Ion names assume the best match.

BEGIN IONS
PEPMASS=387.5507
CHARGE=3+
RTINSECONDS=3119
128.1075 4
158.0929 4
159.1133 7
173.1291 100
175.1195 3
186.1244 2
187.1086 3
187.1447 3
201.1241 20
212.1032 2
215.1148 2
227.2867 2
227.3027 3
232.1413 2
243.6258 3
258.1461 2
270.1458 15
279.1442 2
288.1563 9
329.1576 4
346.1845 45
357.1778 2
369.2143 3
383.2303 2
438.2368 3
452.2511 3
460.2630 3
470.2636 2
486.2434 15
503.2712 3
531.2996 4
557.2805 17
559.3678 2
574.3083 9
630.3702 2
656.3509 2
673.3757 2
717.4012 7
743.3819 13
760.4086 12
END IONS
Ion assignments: 175.12: y1; 232.14: y2; 346.18: y4; 503.27: y5; 574.31: y6; 673.38: y7; 760.41: y8; 201.12: b2; 288.16: b3; 158.09: y1-NH3; 215.11: y2-NH3; 329.16: y4-NH3; 486.24: y5-NH3; 243.63: y5-NH3^2; 557.28: y6-NH3; 279.14: y6-NH3^2; 656.35: y7-NH3; 743.38: y8-NH3; 270.15: b3-H2O; 383.23: b4-H2O; 470.26: b5-H2O; 173.13: a2; 159.11: int. SV-CO; 187.11: int. SV; 258.15: int. SVA
Sequence: SISISVAR(cit)GGGR - 0.90
Precursor error: -0.6 ppm
Explained intensity: 87%
Bonds covered: 9 of 11
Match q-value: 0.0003
Source protein: Keratin, type II cytoskeletal 1 (KRT1, P04264)
Neutral mass: 1159.630 Da

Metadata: The biological source of the sample is Arabidopsis thaliana. enzyme=trypsin. Acquired on Orbitrap Exploris 480 with HCD.